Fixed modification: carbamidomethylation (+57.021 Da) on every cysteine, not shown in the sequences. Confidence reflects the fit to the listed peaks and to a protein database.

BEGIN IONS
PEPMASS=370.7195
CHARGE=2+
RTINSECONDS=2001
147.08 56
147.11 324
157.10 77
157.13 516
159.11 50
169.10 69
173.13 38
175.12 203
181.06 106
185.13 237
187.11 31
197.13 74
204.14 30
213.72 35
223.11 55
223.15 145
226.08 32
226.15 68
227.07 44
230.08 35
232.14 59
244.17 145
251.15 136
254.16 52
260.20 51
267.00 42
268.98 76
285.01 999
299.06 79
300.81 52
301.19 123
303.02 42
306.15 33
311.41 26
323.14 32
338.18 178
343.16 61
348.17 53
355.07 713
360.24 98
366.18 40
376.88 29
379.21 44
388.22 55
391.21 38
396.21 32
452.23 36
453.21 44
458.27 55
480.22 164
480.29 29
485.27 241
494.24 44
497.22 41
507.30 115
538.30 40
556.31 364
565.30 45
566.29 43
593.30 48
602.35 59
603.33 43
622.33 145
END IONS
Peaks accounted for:
| m/z | ion |
|---|---|
| 147.11 | y1 |
| 244.17 | y2 |
| 301.19 | y3 |
| 388.22 | y4 |
| 485.27 | y5 |
| 556.31 | y6 |
| 185.13 | b2 |
| 226.15 | y2-H2O |
| 538.30 | y6-H2O |
| 157.13 | a2 |
Shortlist:
  ALAPSGPK - 99%
Modifications: none
Molecular formula: C33H57N9O10
Calculated monoisotopic mass: 739.4228 Da
Precursor error: +2.2 ppm
Protein match: Xaa-Pro dipeptidase (Pepd, Q5I0D7)
Location: 485-492
Taxon: Rattus norvegicus

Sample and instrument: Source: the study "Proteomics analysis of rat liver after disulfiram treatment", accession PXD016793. The biological source of the sample is Rattus norvegicus. The digestion used trypsin. Peptides were fragmented with HCD and the spectra were recorded on Q Exactive.